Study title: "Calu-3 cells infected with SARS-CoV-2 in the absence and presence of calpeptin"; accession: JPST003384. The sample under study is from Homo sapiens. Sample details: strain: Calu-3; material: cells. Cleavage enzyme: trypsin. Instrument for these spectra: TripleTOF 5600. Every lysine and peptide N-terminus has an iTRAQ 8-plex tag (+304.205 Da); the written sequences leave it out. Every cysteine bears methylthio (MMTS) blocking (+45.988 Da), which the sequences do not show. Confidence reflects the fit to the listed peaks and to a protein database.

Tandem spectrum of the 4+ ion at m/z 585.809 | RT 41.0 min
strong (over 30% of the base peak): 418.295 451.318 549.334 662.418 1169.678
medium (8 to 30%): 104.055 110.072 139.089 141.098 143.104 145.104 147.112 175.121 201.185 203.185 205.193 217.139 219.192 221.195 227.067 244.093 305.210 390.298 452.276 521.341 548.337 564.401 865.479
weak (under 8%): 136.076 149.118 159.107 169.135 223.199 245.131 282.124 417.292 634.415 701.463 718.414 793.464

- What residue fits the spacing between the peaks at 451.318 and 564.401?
  Difference 113.083, in line with leucine or isoleucine (L/I) (residue mass 113.084).

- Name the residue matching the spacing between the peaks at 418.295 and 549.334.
  Peak-to-peak difference 131.039; matches methionine (M), residue mass 131.040.

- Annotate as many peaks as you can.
  104.055 imm M | 110.072 imm H | 244.093 int(DQ) | 245.131 int(MI) | 305.210 whole tag | 390.298 a1 | 418.295 b1 | 451.318 y1 | 521.341 a2 | 549.334 b2 | 564.401 y2 | 634.415 a3 | 662.418 b3 | 701.463 y3 | 793.464 b4

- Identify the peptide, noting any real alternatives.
    IMIMTDQDQDGSHIK (0.99)

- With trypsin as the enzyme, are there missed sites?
  Zero.

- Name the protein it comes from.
  DNA topoisomerase 2-alpha (TOP2A, P11388), residues 536 to 550; number of other genes with the same peptide: 1.